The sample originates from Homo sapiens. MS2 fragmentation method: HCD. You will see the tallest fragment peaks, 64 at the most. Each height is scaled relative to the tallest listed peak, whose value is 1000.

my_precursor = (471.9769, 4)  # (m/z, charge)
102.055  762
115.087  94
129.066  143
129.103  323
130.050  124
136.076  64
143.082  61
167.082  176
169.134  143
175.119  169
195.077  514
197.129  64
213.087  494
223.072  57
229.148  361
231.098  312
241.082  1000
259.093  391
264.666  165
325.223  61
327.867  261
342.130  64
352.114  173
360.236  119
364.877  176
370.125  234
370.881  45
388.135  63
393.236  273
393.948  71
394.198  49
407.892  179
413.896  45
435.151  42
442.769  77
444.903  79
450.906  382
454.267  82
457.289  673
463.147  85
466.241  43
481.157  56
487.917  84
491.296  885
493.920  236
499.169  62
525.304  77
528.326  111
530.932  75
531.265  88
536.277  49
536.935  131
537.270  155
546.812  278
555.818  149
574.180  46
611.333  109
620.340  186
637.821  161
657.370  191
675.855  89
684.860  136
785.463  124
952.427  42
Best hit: EEEEEEEPVKEAPGKR
Confidence in the match: very strong
PTMs: none | Elemental formula: C78H125N21O33 | Calculated mass: 1883.8749 Da | Protein's organism: Homo sapiens | Measured neutral mass: 1883.878 Da
Ions assigned:
ion	m/z
a1	102.06
internal-PV-CO	169.13
y1	175.12
internal-PV	197.13
y4 2+	229.15
a2	231.10
b2-H2O	241.08
b2	259.09
y5 2+	264.67
internal-PVK	325.22
y9 3+	327.87
y3	360.24
b3-H2O	370.13
y10 3+	370.88
b3	388.14
y7 2+	393.24
y11 3+	413.90
y8 2+	442.77
internal-EPVK	454.27
y4	457.29
y9 2+	491.30
b4-H2O	499.17
internal-PVKEA	525.30
y5	528.33
y10-H2O 2+	546.81
y10 2+	555.82
y11-H2O 2+	611.33
y11 2+	620.34
y6	657.37
y12-H2O 2+	675.86
y12 2+	684.86
y7	785.46